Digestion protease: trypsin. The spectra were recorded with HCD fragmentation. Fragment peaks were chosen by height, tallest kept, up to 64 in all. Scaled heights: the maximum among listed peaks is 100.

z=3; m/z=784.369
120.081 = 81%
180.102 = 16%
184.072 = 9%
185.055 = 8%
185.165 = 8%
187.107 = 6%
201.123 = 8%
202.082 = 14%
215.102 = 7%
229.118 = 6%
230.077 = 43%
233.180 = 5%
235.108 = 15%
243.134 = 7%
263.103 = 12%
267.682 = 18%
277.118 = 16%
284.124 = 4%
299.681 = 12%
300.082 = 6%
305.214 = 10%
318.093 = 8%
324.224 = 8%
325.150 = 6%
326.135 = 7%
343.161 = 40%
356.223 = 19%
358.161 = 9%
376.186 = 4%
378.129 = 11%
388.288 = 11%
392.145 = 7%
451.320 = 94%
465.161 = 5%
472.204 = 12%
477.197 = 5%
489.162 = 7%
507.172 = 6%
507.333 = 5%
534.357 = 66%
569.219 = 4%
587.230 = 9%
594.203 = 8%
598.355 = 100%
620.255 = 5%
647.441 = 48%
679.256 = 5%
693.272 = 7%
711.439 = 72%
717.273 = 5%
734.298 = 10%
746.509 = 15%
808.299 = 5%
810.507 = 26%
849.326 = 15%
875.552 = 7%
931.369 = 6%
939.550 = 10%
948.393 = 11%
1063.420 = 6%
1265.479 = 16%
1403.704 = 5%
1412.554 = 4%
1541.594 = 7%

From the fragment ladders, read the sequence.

The 3+ precursor at m/z 784.369 corresponds to a neutral mass of 2350.085 Da.

y ladder (C-terminus first), start = water + proton (19.018):
y1 451.320: +432.302 = K(+304.21)
y2 598.355: +147.035 = M(+15.99)
y3 711.439: +113.084 = L/I
y4 810.507: +99.068 = V
y5 939.550: +129.043 = E
y? 1403.704: +464.154 = a gap, left open
Delta (MH+ - last y): 947.39 = a gap, left open

b fragments, read from the N-terminus, starting with one proton (1.007):
b2 230.077: +229.070 = possibly D + N
b3 343.161: +113.084 = L/I
b4 472.204: +129.043 = E
b5 587.230: +115.026 = D
b6 734.298: +147.068 = F
b7 849.326: +115.028 = D
b8 948.393: +99.067 = V
b9 1063.420: +115.027 = D
b11 1265.479: +202.059 = possibly A + M, or D + S
b12 1412.554: +147.075 = F
b13 1541.594: +129.040 = E

Partial sequence: [229.070]LEDFDVD[202.059]FEVLM[Oxidation]K[TMTpro]. Read L as L or I.

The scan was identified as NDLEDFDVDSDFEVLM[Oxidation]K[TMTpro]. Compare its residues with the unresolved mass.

The gap of 229.070 is ND, calculated 229.070.
The gap of 202.059 is SD, calculated 202.059.
Total: 2350.085 Da calculated, 2350.085 Da from the precursor.

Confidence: 99%
Matched peaks: immonium F at 120.08, DV-CO internal at 187.11, DL-CO internal at 201.12, a2 at 202.08, DV internal at 215.10, DL internal at 229.12, b2 at 230.08, DF-CO internal at 235.11, LE internal at 243.13, DF internal at 263.10, y2-CH4SO 2+ at 267.68, FE internal at 277.12, y2 2+ at 299.68, DSD-H2O internal at 300.08, cleaved tag at 305.21, DSD internal at 318.09, y3-CH4SO 2+ at 324.22, b3-H2O at 325.15, b3-NH3 at 326.14, b3 at 343.16, y3 2+ at 356.22, DLE internal at 358.16, FEV internal at 376.19, DFD internal at 378.13, EDF internal at 392.15, y1 at 451.32, DSDF internal at 465.16, b4 at 472.20, DFDV internal at 477.20, EDFD internal at 507.17, y2-CH4SO at 534.36, b5-H2O at 569.22, b5 at 587.23, y2 at 598.36, y3-CH4SO at 647.44, y3 at 711.44, b6-NH3 at 717.27, b6 at 734.30, y4-CH4SO at 746.51, y4 at 810.51, b7 at 849.33, y5-CH4SO at 875.55, b8-NH3 at 931.37, y5 at 939.55, b8 at 948.39, b9 at 1063.42, b11 at 1265.48, y9 at 1403.70, b12 at 1412.55, b13 at 1541.59